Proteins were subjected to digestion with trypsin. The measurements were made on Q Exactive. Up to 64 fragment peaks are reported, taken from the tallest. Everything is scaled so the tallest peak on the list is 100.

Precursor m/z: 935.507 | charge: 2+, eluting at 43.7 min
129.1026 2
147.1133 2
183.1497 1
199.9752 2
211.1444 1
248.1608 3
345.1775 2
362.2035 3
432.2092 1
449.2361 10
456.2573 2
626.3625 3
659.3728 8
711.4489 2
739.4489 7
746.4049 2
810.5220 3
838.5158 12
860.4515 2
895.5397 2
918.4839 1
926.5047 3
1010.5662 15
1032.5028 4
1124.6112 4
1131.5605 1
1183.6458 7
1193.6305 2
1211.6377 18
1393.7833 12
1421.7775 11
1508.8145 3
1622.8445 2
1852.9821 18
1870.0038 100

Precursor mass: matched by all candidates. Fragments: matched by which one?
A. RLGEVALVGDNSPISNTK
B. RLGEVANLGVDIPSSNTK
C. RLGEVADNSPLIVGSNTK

The answer is A, RLGEVALVGDNSPISNTK.

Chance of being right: 99%
Interpreted peaks:
mz,ion
147.11,y1
248.16,y2
362.20,y3
449.24,y4
659.37,y6
746.40,y7
860.45,y8
1032.50,y10
1131.56,y11
456.26,b4
626.36,b6
739.45,b7
838.52,b8
895.54,b9
1010.57,b10
1124.61,b11
1211.64,b12
1421.78,b14
1508.81,b15
1622.84,b16
129.10,y1-18
345.18,y3-17
432.21,y4-17
1193.63,b12-18
711.45,a7
810.52,a8
1183.65,a12
1393.78,a14
926.50,parent-18^2
1870.00,parent
183.15,internal PI-28
211.14,internal PI